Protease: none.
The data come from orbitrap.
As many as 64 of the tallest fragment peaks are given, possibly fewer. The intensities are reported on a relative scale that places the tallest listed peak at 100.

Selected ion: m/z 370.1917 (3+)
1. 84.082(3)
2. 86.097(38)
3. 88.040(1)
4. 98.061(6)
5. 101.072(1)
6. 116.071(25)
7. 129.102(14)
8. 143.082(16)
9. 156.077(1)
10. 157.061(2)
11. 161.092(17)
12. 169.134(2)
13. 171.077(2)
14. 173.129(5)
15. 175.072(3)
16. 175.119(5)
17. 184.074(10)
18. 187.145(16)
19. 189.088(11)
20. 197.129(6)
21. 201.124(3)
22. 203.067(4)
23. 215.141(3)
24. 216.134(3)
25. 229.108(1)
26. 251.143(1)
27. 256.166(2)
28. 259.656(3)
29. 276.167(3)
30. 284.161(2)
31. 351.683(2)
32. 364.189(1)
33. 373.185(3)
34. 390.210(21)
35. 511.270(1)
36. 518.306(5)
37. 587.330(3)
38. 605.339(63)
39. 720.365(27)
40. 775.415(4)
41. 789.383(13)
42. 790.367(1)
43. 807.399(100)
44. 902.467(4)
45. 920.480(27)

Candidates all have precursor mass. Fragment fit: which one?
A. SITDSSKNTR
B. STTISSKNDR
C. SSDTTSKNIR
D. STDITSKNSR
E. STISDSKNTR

Choose E, STISDSKNTR. Ion matches (b and y): 9 for A, 4 for B, 3 for C, 4 for D and 11 for E.

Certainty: almost certain, 99%
Identified fragments:
807.399  y7
605.339  y5
86.097  imm L/I
720.365  y6
920.480  y8
390.210  y3
161.092  a2
187.145  internal TI-CO
789.383  y7-H2O
189.088  b2
197.129  internal TI-H2O
173.129  internal IS-CO
518.306  y4
175.119  y1
902.467  y8-H2O
203.067  internal SD
276.167  y2
201.124  internal IS
259.656  y4²⁺
587.330  y5-H2O
84.082  imm K-NH3
175.072  internal SD-CO
216.134  internal SK
373.185  y3-NH3
215.141  internal TI
171.077  b2-H2O
284.161  b3-H2O
351.683  y6-H2O²⁺
511.270  y9²⁺
790.367  y7-NH3
88.040  imm D
251.143  y4-NH3²⁺
364.189  precursor-H2O³⁺